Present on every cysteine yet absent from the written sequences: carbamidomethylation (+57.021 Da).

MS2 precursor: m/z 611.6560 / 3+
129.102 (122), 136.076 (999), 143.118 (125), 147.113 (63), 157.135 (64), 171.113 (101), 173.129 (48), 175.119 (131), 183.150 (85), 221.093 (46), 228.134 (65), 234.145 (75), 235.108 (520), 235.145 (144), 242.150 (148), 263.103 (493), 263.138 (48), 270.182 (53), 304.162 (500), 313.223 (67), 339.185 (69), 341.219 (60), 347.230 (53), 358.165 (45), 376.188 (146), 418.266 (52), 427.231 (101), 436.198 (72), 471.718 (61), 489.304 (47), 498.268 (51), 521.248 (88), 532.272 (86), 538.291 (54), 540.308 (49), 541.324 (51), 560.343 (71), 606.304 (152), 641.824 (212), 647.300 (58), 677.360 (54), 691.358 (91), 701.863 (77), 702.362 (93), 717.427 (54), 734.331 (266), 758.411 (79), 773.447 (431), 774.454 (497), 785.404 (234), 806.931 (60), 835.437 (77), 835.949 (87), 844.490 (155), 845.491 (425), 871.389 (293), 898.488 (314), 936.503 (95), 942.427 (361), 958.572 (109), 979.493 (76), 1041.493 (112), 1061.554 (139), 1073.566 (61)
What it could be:
#1 YGPLSELHYPIDSLTK 0.99
Elemental formula: C85H129N19O26
Theoretical neutral mass: 1831.9356 Da
Mass error: +5.8 ppm
Bond coverage: 9 of 15
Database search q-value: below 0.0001
Organism: Homo sapiens
Order taken from the database: S5-E6, P10-T15
Marked peaks:
- y1+, 147.113
- y7+, 773.447
- y8+, 936.503
- y9+, 1073.566
- y12++, 701.863
- y13++, 758.411
- y14++, 806.931
- y14+++, 538.291
- y15++, 835.437
- b2+, 221.093
- b6+, 647.300
- y1-H2O+, 129.102
- internal PLSELH, 677.360
- immonium Y, 136.076
- y12++ isotope, 702.362

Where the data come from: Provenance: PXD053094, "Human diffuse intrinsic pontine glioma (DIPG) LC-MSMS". This one is from Homo sapiens. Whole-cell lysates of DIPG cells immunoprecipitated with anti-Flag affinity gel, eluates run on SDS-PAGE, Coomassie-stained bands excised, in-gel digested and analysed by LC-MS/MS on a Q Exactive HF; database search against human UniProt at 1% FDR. Sample conditions: material: anti-Flag immunoprecipitate from whole-cell lysate; extract: Flag affinity pull-down, SDS-PAGE gel bands. Peptides were generated by digestion with trypsin. Spectra were acquired by HCD fragmentation; the instrument was Q Exactive HF.